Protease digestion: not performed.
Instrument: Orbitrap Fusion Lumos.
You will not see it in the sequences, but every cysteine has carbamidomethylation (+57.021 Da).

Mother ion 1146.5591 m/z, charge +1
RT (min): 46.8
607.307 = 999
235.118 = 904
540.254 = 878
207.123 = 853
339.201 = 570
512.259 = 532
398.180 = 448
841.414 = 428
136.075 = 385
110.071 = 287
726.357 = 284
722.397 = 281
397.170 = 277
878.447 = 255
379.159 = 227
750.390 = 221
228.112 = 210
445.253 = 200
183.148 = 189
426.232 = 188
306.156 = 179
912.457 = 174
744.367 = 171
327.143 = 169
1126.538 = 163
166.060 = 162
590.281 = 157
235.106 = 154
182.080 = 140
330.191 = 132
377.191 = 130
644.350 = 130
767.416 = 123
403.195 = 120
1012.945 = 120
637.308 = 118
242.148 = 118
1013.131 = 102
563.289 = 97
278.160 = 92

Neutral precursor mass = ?
Subtract 1.00728 from the m/z and multiply the result by 1: 1145.552 Da.

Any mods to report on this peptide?
No modification to report.

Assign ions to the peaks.
182.080 y1 +Y, 397.170 y3 +QS, 607.307 y5 +PL, 744.367 y6 +H, 841.414 y7 +P, 912.457 y8 +A, 235.106 b2 +YA, 403.195 b4 +AP, 540.254 b5 +H, 637.308 b6 +P, 750.390 b7 +L, 878.447 b8 +Q, 379.159 y3-H2O, 590.281 y5-NH3, 726.357 y6-H2O, 512.259 a5, 722.397 a7, 207.123 internal-PH-CO, 235.118 internal-PH, 242.148 internal-LQ, 306.156 internal-APH, 339.201 internal-PLQ, 377.191 internal-AAPH, 426.232 internal-PLQS, 445.253 internal-PHPL, 110.071 Imm-H, 136.075 Imm-Y

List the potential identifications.
1. YAAPHPLQSY - very strong

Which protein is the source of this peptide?
Proline-rich protein 12 (PRR12, Q9ULL5, Homo sapiens), residues 50 to 59.